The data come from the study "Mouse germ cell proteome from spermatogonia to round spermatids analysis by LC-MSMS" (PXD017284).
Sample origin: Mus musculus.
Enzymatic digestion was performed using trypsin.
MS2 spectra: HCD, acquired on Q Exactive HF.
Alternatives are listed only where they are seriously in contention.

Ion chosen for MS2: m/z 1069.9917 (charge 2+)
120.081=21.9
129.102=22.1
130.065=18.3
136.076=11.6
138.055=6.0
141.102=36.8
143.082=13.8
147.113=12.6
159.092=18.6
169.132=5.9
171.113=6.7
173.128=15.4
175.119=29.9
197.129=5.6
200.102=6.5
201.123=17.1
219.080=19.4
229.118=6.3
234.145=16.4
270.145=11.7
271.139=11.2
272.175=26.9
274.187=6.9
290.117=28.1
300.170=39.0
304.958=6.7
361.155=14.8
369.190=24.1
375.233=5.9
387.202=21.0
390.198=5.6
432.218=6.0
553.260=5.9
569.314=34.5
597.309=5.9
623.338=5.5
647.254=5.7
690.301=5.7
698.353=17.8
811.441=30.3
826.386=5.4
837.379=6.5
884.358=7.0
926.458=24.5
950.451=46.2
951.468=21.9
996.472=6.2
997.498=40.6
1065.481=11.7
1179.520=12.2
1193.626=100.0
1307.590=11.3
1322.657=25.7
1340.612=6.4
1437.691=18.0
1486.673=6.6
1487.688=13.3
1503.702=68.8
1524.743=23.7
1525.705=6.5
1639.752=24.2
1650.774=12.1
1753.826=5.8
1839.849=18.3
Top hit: SMAAQFPVQNN(deam)LFEEQER
Probability correct: 99%
Modifications: deamidation on N11 | Molecular formula: C92H139N25O32S | Precursor mass error: -2.3 ppm | Matched intensity: 28% | Bonds covered: 13 of 17 | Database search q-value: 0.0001 | Protein's organism: Mus musculus | Precursor neutral mass: 2137.969 Da | Residues whose order the peaks leave open: S1-M2, P7-V8, Q16-E17
Peaks accounted for: 120.081 is imm F, 175.119 is y1, 219.080 is b2, 271.139 is internal AAQ, 290.117 is b3, 361.155 is b4, 432.218 is y3, 690.301 is y5, 837.379 is y6, 950.451 is y7, 1065.481 is y8, 1179.520 is y9, 1307.590 is y10, 1486.673 is y12-NH3, 1503.702 is y12, 1650.774 is y13